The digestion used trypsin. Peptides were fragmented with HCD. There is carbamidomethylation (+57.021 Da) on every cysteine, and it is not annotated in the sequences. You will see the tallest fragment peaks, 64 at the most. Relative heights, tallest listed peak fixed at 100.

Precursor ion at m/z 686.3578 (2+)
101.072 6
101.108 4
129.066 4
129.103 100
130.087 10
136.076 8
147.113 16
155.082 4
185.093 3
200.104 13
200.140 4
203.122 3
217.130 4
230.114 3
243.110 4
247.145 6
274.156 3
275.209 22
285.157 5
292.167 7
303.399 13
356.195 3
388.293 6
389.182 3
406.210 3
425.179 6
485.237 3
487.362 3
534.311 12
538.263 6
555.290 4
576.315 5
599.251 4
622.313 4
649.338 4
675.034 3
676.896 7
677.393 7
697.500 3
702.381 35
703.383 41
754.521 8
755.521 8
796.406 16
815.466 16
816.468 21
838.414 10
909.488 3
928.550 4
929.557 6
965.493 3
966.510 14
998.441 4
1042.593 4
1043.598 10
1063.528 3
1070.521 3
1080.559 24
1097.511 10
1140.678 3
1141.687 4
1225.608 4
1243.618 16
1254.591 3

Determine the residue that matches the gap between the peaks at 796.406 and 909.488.
The observed gap, 113.082, agrees with the residue mass of leucine or isoleucine (L/I), 113.084.

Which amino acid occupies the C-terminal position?
Lysine, written K.

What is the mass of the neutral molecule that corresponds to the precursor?
The expression (m/z − 1.00728) × 2 evaluates to 1370.701 Da.

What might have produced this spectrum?
1) KYNGIFDCVKK (99%)

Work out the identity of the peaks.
{"a1": 101.108, "y1-H2O": 129.103, "y1-NH3": 130.087, "imm. Y": 136.076, "y1": 147.113, "b2-H2O": 274.156, "y2": 275.209, "int(NGI)": 285.157, "b2": 292.167, "b3-NH3": 389.182, "b3": 406.210, "y4": 534.311, "b5": 576.315, "y10²⁺": 622.313, "y5": 649.338, "y6": 796.406, "b7": 838.414, "y7": 909.488, "y8": 966.510, "b8": 998.441, "y9-NH3": 1063.528, "y9": 1080.559, "b9": 1097.511, "b10": 1225.608, "y10": 1243.618}
Likely also present: GAAQNIIPASTGAAK, 2+, precursor 685.38. Ions: b2 129.066, b3 200.104, b6 555.290, y8 702.381, y9 815.466, y10 928.550, y11 1042.593